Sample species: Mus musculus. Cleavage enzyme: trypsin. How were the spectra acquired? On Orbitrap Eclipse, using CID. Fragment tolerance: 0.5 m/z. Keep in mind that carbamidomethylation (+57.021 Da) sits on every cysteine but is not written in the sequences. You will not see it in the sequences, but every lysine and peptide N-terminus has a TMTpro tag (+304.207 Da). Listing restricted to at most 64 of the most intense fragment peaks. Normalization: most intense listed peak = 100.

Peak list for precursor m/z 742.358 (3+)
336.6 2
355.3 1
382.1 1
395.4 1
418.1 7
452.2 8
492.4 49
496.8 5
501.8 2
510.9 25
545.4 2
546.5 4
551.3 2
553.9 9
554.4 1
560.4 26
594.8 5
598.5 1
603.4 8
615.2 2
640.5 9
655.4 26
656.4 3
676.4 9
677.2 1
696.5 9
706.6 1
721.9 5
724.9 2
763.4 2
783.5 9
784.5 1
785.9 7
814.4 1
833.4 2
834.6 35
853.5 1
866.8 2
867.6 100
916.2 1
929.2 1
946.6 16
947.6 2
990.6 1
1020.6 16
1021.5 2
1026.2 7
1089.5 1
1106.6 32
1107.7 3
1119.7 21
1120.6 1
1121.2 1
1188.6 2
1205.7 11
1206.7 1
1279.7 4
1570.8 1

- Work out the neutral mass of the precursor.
  The value is 2224.052 Da, the product of (m/z − 1.00728) and 3.

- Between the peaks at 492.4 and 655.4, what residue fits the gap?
  For a gap of 163.0, the match is tyrosine (Y), with residue mass 163.1.

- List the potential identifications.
  1. IQCGAWVCYQYPGYR (prob. 99%)

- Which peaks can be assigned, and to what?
  * 492.4 = y4+
* 510.9 = b6++
* 546.5 = b2+
* 553.9 = y8++
* 560.4 = b7++
* 603.4 = y9++
* 640.5 = b8++
* 655.4 = y5+
* 656.4 = y5+ isotope
* 696.5 = y10++
* 721.9 = b9++
* 763.4 = b4+
* 783.5 = y6+
* 784.5 = y6+ isotope
* 785.9 = b10++
* 834.6 = b5+
* 867.6 = b11++
* 946.6 = y7+
* 947.6 = y7+ isotope
* 1020.6 = b6+
* 1021.5 = b6+ isotope
* 1026.2 = b14++
* 1106.6 = y8+
* 1107.7 = y8+ isotope
* 1119.7 = b7+
* 1120.6 = b7+ isotope
* 1205.7 = y9+
* 1206.7 = y9+ isotope
* 1279.7 = b8+

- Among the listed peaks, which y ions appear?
  y4, y5, y6, y7, y8, y9 and y10.

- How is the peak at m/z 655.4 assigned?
  The annotation at m/z 655.4 is y5+, which stands for the last 5 residues (YPGYR), charge 1+.

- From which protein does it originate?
  Beta-crystallin A1 (Cryba1, P02525), residues 146 to 160; it is shared, with other genes numbering 1.

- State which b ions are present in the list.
  b2, b4, b5, b6, b7, b8, b9, b10, b11 and b14.